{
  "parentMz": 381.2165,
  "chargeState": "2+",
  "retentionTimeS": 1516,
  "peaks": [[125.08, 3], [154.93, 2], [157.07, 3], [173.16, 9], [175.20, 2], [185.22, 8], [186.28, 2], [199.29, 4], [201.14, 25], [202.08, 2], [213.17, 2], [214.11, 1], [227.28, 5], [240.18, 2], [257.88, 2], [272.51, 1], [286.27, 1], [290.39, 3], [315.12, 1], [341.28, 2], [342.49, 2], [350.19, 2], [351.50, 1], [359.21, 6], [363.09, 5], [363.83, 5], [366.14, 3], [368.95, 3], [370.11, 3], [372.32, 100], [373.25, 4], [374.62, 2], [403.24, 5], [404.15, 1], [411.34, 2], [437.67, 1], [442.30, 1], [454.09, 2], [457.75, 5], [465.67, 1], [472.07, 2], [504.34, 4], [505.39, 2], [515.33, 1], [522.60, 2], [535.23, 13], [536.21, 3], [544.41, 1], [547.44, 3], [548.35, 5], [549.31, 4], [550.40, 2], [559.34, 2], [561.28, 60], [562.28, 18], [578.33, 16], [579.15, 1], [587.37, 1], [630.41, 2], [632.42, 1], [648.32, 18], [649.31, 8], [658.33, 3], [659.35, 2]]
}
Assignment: LSGTLDR
Probability correct: 0.99
Modified residues: none
Formula: C31H56N10O12
Theoretical neutral mass: 760.4079 Da
Share of listed intensity explained: 65%
Cleavages seen: 4 of 6
Precursor neutral mass: 760.418 Da
Marked peaks: 157.07 (y1-H2O), 173.16 (a2), 201.14 (b2), 240.18 (b3-H2O), 341.28 (b4-H2O), 359.21 (b4), 372.32 (p-H2O^2), 403.24 (y3), 404.15 (y3 13C), 504.34 (y4), 505.39 (y4 13C), 561.28 (y5), 562.28 (y5 13C), 648.32 (y6), 649.31 (y6 13C)

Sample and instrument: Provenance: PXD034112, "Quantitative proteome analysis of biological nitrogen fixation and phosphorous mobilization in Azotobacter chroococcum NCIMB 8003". Experimental condition: organism: Azotobacter chroococcum; strain: NCIMB 8003; material: cells. Digested with trypsin. Data were collected with CID fragmentation on Orbitrap Fusion. Fragment masses are of low resolution, good to about 0.5 m/z.